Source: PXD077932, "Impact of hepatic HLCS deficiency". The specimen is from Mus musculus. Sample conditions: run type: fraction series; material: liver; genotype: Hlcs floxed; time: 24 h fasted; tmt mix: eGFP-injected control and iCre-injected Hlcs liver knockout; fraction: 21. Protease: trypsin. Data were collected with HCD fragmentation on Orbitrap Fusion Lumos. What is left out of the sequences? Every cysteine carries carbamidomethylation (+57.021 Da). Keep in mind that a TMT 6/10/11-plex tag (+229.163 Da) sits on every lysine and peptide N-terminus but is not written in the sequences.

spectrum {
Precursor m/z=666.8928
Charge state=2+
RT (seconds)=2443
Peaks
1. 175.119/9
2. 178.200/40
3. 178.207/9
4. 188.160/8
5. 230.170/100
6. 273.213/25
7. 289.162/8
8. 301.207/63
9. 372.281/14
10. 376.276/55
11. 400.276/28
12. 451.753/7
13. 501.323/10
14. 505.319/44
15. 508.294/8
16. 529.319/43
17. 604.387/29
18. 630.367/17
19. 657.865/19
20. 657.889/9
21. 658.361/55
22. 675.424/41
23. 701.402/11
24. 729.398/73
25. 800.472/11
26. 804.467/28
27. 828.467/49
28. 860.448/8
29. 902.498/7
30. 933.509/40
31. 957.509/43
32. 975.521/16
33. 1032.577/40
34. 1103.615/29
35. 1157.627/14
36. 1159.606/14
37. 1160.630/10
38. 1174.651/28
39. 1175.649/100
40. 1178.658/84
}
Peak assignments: y1+ 376.28 | y2+ 505.32 | y3+ 604.39 | y4+ 675.42 | y5+ 804.47 | y6+ 933.51 | y7+ 1032.58 | b1+ 301.21 | b2+ 400.28 | b3+ 529.32 | b4+ 658.36 | b5+ 729.40 | b6+ 828.47 | b7+ 957.51 | a1+ 273.21 | a2+ 372.28 | a3+ 501.32 | a4+ 630.37 | a5+ 701.40 | a6+ 800.47 | precursor-H2O++ 657.89 | tag ion 230.17
Candidate peptides:
* AVEEAVEK (prob. 0.99)
PTMs: only the fixed ones
Precursor error: +0.6 ppm
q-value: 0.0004
Taxon: Mus musculus
Neutral mass: 1331.771 Da